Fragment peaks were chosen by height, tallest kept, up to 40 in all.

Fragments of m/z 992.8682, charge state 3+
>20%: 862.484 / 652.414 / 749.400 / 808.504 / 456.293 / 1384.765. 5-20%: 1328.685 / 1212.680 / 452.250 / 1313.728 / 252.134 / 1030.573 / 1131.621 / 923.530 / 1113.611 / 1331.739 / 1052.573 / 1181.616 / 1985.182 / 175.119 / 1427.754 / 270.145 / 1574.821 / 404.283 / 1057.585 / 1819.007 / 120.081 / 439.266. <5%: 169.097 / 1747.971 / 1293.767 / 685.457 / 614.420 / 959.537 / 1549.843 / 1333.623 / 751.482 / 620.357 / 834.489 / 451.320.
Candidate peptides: {"[TMTpro]-SEVEIPATVTAFVFEEDGVPVPALR": 0.99}
Mods: a TMTpro tag on the N-terminus | Elemental formula: C130[13C]7H215N29[15N]2O42 | Mass error: +0.4 ppm | Cleavages seen: 18 of 24 | Organism: Rattus norvegicus | Residues the ladder does not order: S1-V3, V9-T10, P20-V21, P22-L24
Peak assignments:
immonium F	120.081
internal-PA	169.097
y1	175.119
internal-PAT-H2O	252.134
internal-PAT	270.145
y4-NH3	439.266
y4	456.293
b3	620.357
y6	652.414
b4	749.400
y7	751.482
y8	808.504
a5	834.489
b5	862.484
y9	923.530
b6	959.537
b7	1030.573
y10	1052.573
b8-H2O	1113.611
b8	1131.621
y11	1181.616
b9-H2O	1212.680
b10-H2O	1313.728
y12	1328.685
b10	1331.739
b11-H2O	1384.765
y13	1427.754
b12	1549.843
y14	1574.821

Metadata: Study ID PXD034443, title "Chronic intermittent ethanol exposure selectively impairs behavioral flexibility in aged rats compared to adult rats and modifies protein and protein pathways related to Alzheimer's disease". Sample species: Rattus norvegicus. Sample conditions: material: hippocampus; time: aged (70 weeks old at start); tmt mix: ethanol gavage and water gavage rats; fraction: 23. Digestion was done with trypsin. Acquisition was done on Q Exactive HF.